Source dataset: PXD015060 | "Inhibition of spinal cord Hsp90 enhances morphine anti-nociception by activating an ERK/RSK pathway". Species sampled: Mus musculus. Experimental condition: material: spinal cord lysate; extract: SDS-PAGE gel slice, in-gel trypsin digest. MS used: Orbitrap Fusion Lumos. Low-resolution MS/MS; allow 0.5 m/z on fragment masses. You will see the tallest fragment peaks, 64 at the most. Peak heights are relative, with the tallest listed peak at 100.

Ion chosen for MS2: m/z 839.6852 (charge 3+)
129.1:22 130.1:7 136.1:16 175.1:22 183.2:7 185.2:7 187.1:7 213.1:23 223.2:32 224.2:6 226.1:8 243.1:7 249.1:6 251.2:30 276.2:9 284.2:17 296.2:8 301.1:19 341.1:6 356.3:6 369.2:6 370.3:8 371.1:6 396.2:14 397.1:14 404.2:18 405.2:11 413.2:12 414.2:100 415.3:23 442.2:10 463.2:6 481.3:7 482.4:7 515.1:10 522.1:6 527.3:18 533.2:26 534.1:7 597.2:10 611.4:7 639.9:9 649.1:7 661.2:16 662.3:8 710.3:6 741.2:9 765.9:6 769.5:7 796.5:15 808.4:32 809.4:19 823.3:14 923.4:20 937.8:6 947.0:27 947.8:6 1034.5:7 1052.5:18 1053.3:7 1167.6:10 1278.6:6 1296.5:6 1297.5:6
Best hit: IYHLPDAES[Phospho]DEDEDFKEQTR
How sure: secure
Elemental formula: C104H154N27O44P
Bonds covered: 13 of 19
Protein match: Septin-2 (Septin2, P42208)
Residues: 210-229
Species: Mus musculus
Neutral mass: 2516.034 Da
Order taken from the database: I1-H3, P5-D6, A7-D10
Fragment annotation: 136.1 -> imm Y | 175.1 -> y1 | 249.1 -> a2 | 276.2 -> y2 | 370.3 -> b6++ | 396.2 -> b3-H2O | 404.2 -> y3 | 414.2 -> b3 | 415.3 -> b3 iso1 | 527.3 -> b4 | 533.2 -> y4 | 534.1 -> y4 iso1 | 611.4 -> b10++ | 639.9 -> y10-H2O++ | 649.1 -> y10++ | 661.2 -> y5 | 662.3 -> y5 iso1 | 808.4 -> y6 | 809.4 -> y6 iso1 | 923.4 -> y7 | 947.0 -> y16-H3PO4++ | 1034.5 -> y8-H2O | 1052.5 -> y8 | 1167.6 -> y9 | 1278.6 -> y10-H2O | 1296.5 -> y10 | 1297.5 -> y10 iso1